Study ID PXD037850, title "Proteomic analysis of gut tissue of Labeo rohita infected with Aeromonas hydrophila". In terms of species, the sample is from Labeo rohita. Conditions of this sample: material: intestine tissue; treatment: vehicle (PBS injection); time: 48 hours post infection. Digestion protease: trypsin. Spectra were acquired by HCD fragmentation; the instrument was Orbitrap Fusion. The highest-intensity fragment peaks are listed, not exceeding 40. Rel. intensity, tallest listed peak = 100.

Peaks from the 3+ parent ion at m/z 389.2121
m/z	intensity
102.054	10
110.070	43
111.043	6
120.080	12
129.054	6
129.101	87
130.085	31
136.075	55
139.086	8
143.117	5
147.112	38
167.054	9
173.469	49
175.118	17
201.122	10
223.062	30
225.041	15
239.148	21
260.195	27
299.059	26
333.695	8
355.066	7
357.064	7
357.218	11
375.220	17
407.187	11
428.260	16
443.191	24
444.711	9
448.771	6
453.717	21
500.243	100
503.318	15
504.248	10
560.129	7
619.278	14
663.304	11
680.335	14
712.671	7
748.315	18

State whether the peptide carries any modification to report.
No modifications to list.

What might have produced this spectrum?
1. VREDYKDLK, confident, 99%

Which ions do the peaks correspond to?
[(102.054, "Imm-E"), (120.080, "b2-NH3++"), (129.101, "y1-H2O"), (130.085, "y1-NH3"), (136.075, "Imm-Y"), (147.112, "y1"), (239.148, "b2-NH3"), (260.195, "y2"), (333.695, "y5++"), (375.220, "y3"), (407.187, "int. DYK"), (444.711, "b7-H2O++"), (453.717, "b7++"), (500.243, "b4"), (503.318, "y4"), (663.304, "b5")]

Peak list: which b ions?
b4, b5 and b7.

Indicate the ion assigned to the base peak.
That's b4 at m/z 500.243, in other words the first 4 residues (VRED), charge 1+.